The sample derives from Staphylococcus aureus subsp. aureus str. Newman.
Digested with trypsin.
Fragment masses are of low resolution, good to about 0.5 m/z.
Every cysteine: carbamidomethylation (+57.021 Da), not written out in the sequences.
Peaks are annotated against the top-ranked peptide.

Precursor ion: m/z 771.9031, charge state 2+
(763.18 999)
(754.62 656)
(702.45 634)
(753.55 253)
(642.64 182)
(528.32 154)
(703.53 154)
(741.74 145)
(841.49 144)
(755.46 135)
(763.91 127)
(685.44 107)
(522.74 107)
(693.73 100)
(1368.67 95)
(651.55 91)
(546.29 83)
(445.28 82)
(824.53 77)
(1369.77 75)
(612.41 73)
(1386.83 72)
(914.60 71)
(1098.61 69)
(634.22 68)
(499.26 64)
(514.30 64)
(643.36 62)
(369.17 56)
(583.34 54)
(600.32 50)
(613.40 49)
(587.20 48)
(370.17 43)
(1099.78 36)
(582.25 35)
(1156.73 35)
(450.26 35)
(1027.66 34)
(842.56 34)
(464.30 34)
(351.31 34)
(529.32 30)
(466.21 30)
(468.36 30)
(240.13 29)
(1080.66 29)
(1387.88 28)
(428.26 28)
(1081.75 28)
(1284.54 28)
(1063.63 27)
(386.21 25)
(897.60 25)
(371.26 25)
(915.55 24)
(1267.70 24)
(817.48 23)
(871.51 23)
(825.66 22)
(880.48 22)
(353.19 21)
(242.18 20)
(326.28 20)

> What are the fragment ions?
precursor-H2O++ 763.18; y5 702.45; y10-H2O++ 642.64; y5 13C 703.53; b7 841.49; y5-NH3 685.44; y8++ 522.74; b11 1368.67; y10++ 651.55; y3 445.28; b7-NH3 824.53; b11 13C 1369.77; b5 612.41; b9 1098.61; b4 499.26; b9 13C 1099.78; y8-NH3 1027.66; b7 13C 842.56; b9-H2O 1080.66; y3-NH3 428.26; y6 817.48; b7-NH3 13C 825.66; b3-NH3 353.19; b2 242.18

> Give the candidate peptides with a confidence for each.
LQQELNDKENRR (confidence 0.99)